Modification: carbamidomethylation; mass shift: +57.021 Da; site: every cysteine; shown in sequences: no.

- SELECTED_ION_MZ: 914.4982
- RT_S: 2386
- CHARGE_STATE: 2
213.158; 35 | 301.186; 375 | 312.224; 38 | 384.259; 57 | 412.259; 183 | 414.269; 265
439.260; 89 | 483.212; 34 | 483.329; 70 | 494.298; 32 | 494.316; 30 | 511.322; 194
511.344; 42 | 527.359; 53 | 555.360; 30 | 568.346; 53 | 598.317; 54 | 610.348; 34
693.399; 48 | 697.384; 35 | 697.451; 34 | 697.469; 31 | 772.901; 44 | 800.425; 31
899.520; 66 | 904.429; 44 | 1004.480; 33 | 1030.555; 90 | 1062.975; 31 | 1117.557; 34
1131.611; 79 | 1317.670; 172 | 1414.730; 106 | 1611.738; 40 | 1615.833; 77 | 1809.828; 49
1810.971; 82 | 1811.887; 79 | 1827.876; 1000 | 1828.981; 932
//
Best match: VIAQVGETMSDGLILPGK
Chance of being right: 65%
Other candidates: VIAQVGETMSDGLLLPGK, 30%
Leucine and isoleucine cannot be told apart here.
Precursor neutral mass: 1826.982 Da
Matched peaks for the first candidate:
213.158: b_2
301.186: y_3
384.259: a_4
412.259: b_4
414.269: y_4
483.329: a_5
494.298: b_5-NH3
511.322: b_5
527.359: y_5
568.346: b_6
697.384: b_7
697.469: y_7
772.901: y_15^2
899.520: y_9
1030.555: y_10
1131.611: y_11
1317.670: y_13
1414.730: b_14
1615.833: y_16

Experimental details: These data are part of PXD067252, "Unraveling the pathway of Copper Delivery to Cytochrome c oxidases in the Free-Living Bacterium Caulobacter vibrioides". The material is from Caulobacter vibrioides NA1000. Recorded for this sample: strain: NA1000; material: whole cells. Proteolysis was carried out with trypsin. These spectra were measured on timsTOF Pro.